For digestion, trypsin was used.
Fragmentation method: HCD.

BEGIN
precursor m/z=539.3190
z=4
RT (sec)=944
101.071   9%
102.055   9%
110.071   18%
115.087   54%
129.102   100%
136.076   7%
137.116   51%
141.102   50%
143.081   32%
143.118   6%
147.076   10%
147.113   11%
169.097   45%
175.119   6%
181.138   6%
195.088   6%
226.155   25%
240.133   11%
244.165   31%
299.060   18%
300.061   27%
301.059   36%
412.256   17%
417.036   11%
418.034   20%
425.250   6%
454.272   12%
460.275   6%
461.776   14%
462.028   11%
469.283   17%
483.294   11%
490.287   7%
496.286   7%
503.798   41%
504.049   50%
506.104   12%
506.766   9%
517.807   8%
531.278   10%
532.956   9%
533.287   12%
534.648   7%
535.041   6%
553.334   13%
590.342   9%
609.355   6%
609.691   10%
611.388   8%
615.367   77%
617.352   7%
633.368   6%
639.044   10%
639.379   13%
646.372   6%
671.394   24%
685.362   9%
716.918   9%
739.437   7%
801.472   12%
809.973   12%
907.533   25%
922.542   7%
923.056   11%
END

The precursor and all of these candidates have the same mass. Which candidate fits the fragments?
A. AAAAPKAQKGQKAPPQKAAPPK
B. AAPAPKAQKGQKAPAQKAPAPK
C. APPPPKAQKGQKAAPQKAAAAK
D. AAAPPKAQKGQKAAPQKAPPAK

Final answer: B, AAPAPKAQKGQKAPAQKAPAPK.

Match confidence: very high, 99%
Identified fragments: 101.07 imm Q, 115.09 a2, 129.10 y1-H2O, 143.08 b2, 147.11 y1, 226.16 y2-H2O, 240.13 b3, 244.17 y2, 412.26 y4, 425.25 internal PKAQ, 454.27 y9++, 483.29 y5, 496.29 internal PAQKA, 503.80 y20++++, 504.05 y20++++ M+1, 609.36 y12-NH3++, 611.39 y6, 615.37 y18+++, 639.04 y19+++, 639.38 y19+++ M+1, 646.37 y13++, 671.39 y20+++, 739.44 y7, 809.97 y16++, 907.53 y9, 922.54 y18++